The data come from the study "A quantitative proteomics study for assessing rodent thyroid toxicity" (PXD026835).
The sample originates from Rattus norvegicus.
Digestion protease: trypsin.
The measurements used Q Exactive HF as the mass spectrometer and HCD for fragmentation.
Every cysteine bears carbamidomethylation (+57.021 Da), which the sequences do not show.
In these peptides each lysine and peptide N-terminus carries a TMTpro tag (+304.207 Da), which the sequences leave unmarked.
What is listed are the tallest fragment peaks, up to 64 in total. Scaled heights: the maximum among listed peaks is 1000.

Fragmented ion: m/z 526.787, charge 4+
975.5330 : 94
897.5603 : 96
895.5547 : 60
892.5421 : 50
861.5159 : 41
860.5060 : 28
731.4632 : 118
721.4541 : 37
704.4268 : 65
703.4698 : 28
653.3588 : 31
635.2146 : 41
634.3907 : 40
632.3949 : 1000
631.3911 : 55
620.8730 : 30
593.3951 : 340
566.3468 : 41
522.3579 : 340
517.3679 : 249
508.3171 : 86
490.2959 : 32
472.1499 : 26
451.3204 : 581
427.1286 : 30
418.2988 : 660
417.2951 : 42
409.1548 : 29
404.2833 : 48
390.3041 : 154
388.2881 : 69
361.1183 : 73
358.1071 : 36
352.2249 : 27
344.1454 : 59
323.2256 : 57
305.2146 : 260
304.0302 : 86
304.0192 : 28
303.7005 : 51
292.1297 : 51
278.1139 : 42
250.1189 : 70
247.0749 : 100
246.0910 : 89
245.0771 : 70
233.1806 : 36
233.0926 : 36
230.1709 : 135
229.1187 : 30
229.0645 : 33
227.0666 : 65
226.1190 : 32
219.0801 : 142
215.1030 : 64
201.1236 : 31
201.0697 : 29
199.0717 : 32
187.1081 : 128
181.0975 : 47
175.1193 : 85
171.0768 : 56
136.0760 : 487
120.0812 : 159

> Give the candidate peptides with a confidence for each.
LVDVEDMNYQAAK
Confidence: 0.99
Runners-up: none in contention

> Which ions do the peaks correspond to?
  451.3204 y1+
  522.3579 y2+
  593.3951 y3+
  721.4541 y4+
  418.2988 b1+
  517.3679 b2+
  632.3949 b3+
  731.4632 b4+
  860.5060 b5+
  975.5330 b6+
  704.4268 y4-NH3+
  390.3041 a1+
  703.4698 a4+
  187.1081 int(VD-CO)
  201.1236 int(VE-CO)
  215.1030 int(VD)
  219.0801 int(DM-CO)
  227.0666 int(ED-H2O)
  229.1187 int(VE)
  245.0771 int(ED)
  246.0910 int(MN)
  247.0749 int(DM)
  250.1189 int(NY-CO)
  278.1139 int(NY)
  292.1297 int(YQ)
  344.1454 int(DVE)
  361.1183 int(DMN)
  409.1548 int(MNY)
  136.0760 imm(Y)
  305.2146 tag ion

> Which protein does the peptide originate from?
Long-chain-fatty-acid--CoA ligase 1 (Acsl1, P18163), residues 492 to 504.

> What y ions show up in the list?
y1, y2, y3 and y4.